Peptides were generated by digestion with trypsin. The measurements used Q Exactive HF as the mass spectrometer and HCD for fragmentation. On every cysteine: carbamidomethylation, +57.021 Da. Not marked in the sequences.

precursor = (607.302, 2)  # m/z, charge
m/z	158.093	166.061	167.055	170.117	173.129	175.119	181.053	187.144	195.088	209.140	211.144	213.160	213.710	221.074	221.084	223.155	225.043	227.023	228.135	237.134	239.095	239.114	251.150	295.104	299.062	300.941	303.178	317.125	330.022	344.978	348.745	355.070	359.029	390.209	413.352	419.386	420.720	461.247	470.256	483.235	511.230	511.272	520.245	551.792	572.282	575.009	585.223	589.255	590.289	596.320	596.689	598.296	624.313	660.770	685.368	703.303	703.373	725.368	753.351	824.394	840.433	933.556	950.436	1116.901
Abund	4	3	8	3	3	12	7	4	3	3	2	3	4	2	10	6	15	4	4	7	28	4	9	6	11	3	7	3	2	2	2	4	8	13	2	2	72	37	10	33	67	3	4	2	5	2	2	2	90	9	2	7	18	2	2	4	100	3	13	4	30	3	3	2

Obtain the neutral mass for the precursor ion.
Take the m/z, subtract 1.00728, multiply what remains by 2, and you get 1212.589 Da.

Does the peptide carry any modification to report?
Yes. Reportable: cyclisation to pyroglutamate on the N-terminus.

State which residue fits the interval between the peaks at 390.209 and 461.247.
The gap comes to 71.038. The residue that fits is alanine (A), residue mass 71.037.

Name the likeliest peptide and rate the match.
[Gln->pyro-Glu]-QYVHLEASGAR
Confidence: 0.99

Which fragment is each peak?
ion	m/z
y1	175.119
y3	303.178
y4	390.209
y5	461.247
y6	590.289
y7	703.373
y8	840.433
y8++	420.720
y9++	470.256
b4	511.230
b5	624.313
b6	753.351
b7	824.394
b10++	520.245
y1-NH3	158.093
y6-H2O	572.282
y7-H2O	685.368
b9-H2O	950.436
a4	483.235
a5	596.320
prec-H2O++	598.296
internal VH-CO	209.140
internal HL-CO	223.155
internal VH	237.134
internal HL	251.150

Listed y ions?
y1, y3, y4, y5, y6, y7, y8 and y9.

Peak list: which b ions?
b4, b5, b6, b7 and b10.